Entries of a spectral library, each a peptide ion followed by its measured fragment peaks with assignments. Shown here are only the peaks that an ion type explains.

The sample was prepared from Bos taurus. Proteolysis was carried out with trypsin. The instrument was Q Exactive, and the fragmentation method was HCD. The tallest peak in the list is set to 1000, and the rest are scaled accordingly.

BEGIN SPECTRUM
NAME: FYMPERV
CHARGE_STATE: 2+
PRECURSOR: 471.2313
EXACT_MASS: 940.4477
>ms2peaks
[283.144,1000] (a2);[500.282,917] (y4);[631.320,905] (y5);
[311.140,300] (b2);[794.390,213] (y6);[274.187,84] (y2);
[614.302,64] (y5-17)
END SPECTRUM
Conf.: strong

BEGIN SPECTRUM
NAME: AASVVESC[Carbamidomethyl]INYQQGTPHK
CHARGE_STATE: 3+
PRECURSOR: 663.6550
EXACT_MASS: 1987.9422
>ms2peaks
[381.225,1000] (y3);[1072.514,893] (y9);[880.416,882] (y15^2);
[143.082,693] (b2);[212.103,690] (b3-18);[830.893,645] (y14^2);
[311.172,578] (b4-18);[958.472,508] (y8);[147.113,492] (y1);
[539.290,468] (y5);[230.114,458] (b3);[716.840,453] (y12^2);
[778.389,375] (y7-17);[781.365,349] (y13^2);[795.408,311] (y7);
[1185.605,297] (y10);[772.849,268] (y13-17^2);[650.325,266] (y6-17);
[329.184,217] (b4);[923.938,195] (y16^2);[649.335,192] (y6-18);
[673.319,184] (y11^2);[772.358,182] (y13-18^2)
END SPECTRUM
Conf.: very strong